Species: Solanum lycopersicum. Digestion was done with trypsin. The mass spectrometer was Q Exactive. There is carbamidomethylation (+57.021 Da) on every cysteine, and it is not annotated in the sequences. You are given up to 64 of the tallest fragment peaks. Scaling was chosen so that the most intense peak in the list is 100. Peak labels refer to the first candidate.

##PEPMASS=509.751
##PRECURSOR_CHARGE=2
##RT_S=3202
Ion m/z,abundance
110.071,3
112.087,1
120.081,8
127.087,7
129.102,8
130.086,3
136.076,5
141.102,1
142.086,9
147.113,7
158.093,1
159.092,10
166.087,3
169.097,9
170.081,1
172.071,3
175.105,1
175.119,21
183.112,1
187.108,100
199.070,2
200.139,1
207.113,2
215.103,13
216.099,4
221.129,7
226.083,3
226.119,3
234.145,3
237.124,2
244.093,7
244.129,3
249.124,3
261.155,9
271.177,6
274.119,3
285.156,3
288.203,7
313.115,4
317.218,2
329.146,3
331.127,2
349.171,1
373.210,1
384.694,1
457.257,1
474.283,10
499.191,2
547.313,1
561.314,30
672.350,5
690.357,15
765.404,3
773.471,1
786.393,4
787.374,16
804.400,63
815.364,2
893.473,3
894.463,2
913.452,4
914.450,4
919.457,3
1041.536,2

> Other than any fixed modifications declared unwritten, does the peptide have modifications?
None.

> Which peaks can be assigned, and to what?
175.119 -> y1; 288.203 -> y2; 474.283 -> y3; 561.314 -> y4; 690.357 -> y5; 804.400 -> y6; 215.103 -> b2; 329.146 -> b3; 158.093 -> y1-17; 271.177 -> y2-17; 457.257 -> y3-17; 672.350 -> y5-18; 786.393 -> y6-18; 787.374 -> y6-17; 187.108 -> a2; 216.099 -> internal NE-28; 226.083 -> internal NE-18; 244.093 -> internal NE; 274.119 -> internal SW; 313.115 -> internal NES-18; 331.127 -> internal NES; 112.087 -> imm R-17; 159.092 -> imm W

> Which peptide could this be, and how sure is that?
1. DVNESWIR - 0.99

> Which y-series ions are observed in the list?
y1, y2, y3, y4, y5 and y6.

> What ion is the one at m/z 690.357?
That peak, m/z 690.357, is y5: the last 5 residues (ESWIR), charge 1+.